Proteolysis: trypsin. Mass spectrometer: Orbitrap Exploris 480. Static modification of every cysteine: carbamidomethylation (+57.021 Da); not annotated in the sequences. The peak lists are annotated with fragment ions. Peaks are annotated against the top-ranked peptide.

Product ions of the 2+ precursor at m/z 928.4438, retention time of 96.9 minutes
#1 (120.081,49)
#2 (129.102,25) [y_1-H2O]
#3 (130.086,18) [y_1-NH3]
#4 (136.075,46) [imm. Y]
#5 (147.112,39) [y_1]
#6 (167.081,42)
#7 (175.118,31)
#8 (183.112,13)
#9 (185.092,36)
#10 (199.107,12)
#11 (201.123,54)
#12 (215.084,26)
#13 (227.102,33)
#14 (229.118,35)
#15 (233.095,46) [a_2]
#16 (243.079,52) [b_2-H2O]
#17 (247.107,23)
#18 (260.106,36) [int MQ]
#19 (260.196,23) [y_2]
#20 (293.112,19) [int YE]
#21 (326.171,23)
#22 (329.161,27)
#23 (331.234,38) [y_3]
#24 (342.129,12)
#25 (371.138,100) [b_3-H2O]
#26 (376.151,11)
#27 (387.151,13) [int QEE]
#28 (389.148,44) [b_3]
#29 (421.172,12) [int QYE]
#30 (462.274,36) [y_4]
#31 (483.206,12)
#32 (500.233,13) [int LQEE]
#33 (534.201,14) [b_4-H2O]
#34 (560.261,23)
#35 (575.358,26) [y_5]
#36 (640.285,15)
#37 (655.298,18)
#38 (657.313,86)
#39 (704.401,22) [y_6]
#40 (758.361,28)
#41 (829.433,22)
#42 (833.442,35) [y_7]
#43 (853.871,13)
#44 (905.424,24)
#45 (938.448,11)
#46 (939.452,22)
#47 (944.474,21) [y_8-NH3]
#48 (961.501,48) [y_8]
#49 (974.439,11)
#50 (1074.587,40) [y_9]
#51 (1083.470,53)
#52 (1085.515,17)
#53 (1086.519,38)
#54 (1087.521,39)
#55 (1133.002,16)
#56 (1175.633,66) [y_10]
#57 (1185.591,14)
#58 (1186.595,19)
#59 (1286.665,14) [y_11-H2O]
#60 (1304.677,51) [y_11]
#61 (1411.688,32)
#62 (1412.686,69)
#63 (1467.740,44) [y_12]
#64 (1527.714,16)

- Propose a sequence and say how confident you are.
  EMQYETLQEELMALK
Confidence: 99%

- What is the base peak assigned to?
  The annotation at m/z 371.138 is b_3-H2O, which stands for the first 3 residues (EMQ), charge 1+ after loss of water.

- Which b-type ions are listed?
  b3.

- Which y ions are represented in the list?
  y1, y2, y3, y4, y5, y6, y7, y8, y9, y10, y11 and y12.